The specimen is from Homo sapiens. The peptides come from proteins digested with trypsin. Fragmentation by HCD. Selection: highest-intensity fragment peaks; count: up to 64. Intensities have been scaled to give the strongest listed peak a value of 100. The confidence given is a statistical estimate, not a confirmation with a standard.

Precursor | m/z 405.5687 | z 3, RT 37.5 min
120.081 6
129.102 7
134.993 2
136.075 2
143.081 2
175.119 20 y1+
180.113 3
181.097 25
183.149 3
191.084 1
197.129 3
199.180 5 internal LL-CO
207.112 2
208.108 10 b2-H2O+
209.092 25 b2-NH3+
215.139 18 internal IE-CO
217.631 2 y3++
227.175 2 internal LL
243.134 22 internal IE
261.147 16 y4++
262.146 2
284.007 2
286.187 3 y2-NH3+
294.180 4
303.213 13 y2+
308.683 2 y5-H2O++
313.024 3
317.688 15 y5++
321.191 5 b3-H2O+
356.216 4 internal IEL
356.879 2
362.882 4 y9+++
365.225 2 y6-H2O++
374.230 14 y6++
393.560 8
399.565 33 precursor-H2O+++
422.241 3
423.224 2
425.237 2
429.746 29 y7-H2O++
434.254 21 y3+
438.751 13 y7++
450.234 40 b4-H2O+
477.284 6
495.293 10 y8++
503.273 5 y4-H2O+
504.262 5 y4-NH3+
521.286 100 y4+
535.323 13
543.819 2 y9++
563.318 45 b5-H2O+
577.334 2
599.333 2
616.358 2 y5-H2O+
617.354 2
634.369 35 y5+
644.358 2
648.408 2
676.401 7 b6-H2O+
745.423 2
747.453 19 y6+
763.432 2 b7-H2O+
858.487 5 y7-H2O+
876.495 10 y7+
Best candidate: QPIELLSMKR
Certainty: 99%
Mods: none; Molecular formula: C53H95N15O15S; Bonds covered: 9 of 9; Protein's organism: Homo sapiens; Observed mass: 1213.684 Da